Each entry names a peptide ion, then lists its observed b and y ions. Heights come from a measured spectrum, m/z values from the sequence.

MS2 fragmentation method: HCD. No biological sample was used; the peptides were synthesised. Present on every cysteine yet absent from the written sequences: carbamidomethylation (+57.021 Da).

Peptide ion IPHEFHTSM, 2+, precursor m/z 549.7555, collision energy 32
150.058 2900 (y1)
211.144 1700 (b2)
237.090 3101 (y2)
338.138 1000 (y3)
348.203 600 (b3)
381.190 1300 (b6++)
431.714 1100 (b7++)
444.687 7002 (y7++)
475.197 1899 (y4)
493.213 10000 (y8++)
622.265 1200 (y5)
624.314 500 (b5)
751.308 2100 (y6)
761.373 900 (b6)
888.367 3401 (y7)
985.420 1700 (y8)

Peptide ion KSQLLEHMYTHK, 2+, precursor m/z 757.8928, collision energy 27
147.113 700 (y1)
216.134 300 (b2)
284.172 2200 (y2)
344.193 600 (b3)
385.219 1700 (y3)
457.277 800 (b4)
548.283 1400 (y4)
565.787 300 (b9++)
570.361 1200 (b5)
586.300 300 (y9++)
616.311 300 (b10++)
650.329 1100 (y10++)
679.323 1600 (y5)
684.840 5000 (b11++)
693.845 10000 (y11++)
699.404 1100 (b6)
816.382 2700 (y6)
836.462 1200 (b7)
945.425 3301 (y7)
967.503 1600 (b8)
1058.509 3101 (y8)
1130.566 1801 (b9)
1171.593 1899 (y9)
1231.614 2700 (b10)
1299.651 500 (y10)
1368.673 800 (b11)
1386.683 1801 (y11)

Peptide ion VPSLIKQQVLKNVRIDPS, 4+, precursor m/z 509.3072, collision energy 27
106.050 500 (y1)
197.128 800 (b2)
203.103 2700 (y2)
466.268 100 (y12+++)
483.305 300 (b13+++)
508.967 1100 (y13+++)
521.306 100 (y9++)
535.338 100 (b14+++)
546.661 600 (y14+++)
573.033 400 (b15+++)
584.356 500 (y15+++)
587.315 200 (y5)
611.375 3701 (b16+++)
613.367 5801 (y16+++)
634.870 200 (y11++)
643.726 500 (b17+++)
645.718 10000 (y17+++)
686.383 200 (y6)
698.899 200 (y12++)
762.946 200 (y13++)
800.426 200 (y7)
819.489 300 (y14++)
919.547 100 (y16++)

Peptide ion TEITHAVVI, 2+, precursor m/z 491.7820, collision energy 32
132.102 7100 (y1)
231.098 4399 (b2)
231.170 4199 (y2)
291.648 1300 (b5++)
327.166 2600 (b6++)
344.182 5898 (b3)
376.701 600 (b7++)
445.229 500 (b4)
582.288 2300 (b5)
653.325 10000 (b6)
752.394 9302 (b7)
851.462 3501 (b8)

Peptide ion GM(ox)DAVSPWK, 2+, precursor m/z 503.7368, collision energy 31
147.113 1300 (y1)
205.064 2900 (b2)
320.091 2400 (b3)
333.192 1400 (y2)
391.128 1000 (b4)
430.245 6802 (y3)
475.226 400 (y8++)
490.197 200 (b5)
517.277 6201 (y4)
577.229 100 (b6)
616.345 3101 (y5)
687.382 2800 (y6)
802.409 10000 (y7)
860.361 100 (b8)

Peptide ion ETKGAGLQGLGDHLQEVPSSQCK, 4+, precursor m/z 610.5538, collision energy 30
147.113 200 (y1)
307.143 700 (y2)
329.182 100 (b7++)
353.663 4199 (y6++)
393.211 100 (b8++)
421.722 200 (b9++)
435.202 200 (y3)
487.251 200 (b5)
522.234 800 (y4)
544.273 400 (b6)
609.266 1500 (y5)
610.983 100 (b18+++)
632.818 200 (b13++)
656.819 400 (y11++)
657.357 900 (b7)
689.360 300 (b14++)
694.341 100 (y20+++)
706.319 10000 (y6)
742.844 1300 (y13++)
753.389 900 (b15++)
785.415 300 (b8)
799.386 500 (y14++)
805.387 600 (y7)
817.910 3899 (b16++)
827.896 3501 (y15++)
842.437 500 (b9)
867.444 700 (b17++)
934.430 300 (y8)
1062.488 300 (y9)
1175.573 100 (y10)

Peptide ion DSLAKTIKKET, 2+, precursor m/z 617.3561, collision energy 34
120.066 2152 (y1)
203.066 5190 (b2)
249.108 1140 (y2)
258.145 1140 (b5++)
316.150 7217 (b3)
377.203 5825 (y3)
387.187 4431 (b4)
424.266 1140 (y7++)
459.785 2659 (y8++)
493.306 3164 (b9++)
505.298 3545 (y4)
515.282 1140 (b5)
516.327 2152 (y9++)
557.827 10000 (b10++)
559.843 2786 (y10++)
616.330 2659 (b6)
618.382 1393 (y5)
719.430 2659 (y6)
729.414 1393 (b7)
847.525 2532 (y7)
857.509 506 (b8)
918.562 2152 (y8)
985.604 759 (b9)
1031.646 253 (y9)

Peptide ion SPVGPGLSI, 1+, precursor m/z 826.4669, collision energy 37
132.102 625 (y1)
185.092 8252 (b2)
219.134 5752 (y2)
284.160 3374 (b3)
332.218 1250 (y3)
341.182 5249 (b4)
389.239 500 (y4)
438.235 500 (b5)
486.292 10000 (y5)
495.256 1875 (b6)
543.314 3999 (y6)
608.340 1750 (b7)
642.382 125 (y7)
695.372 375 (b8)
739.435 625 (y8)

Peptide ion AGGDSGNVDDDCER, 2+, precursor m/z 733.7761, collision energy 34
129.066 1200 (b2)
175.119 1500 (y1)
186.087 1100 (b3)
301.114 1400 (b4)
304.162 500 (y2)
388.146 400 (b5)
445.168 300 (b6)
464.192 2900 (y3)
559.211 200 (b7)
579.219 2700 (y4)
658.279 400 (b8)
694.246 3999 (y5)
809.273 10000 (y6)
908.341 4900 (y7)
1022.384 1899 (y8)
1079.406 4099 (y9)
1166.438 2600 (y10)
1281.465 400 (y11)
1338.486 200 (y12)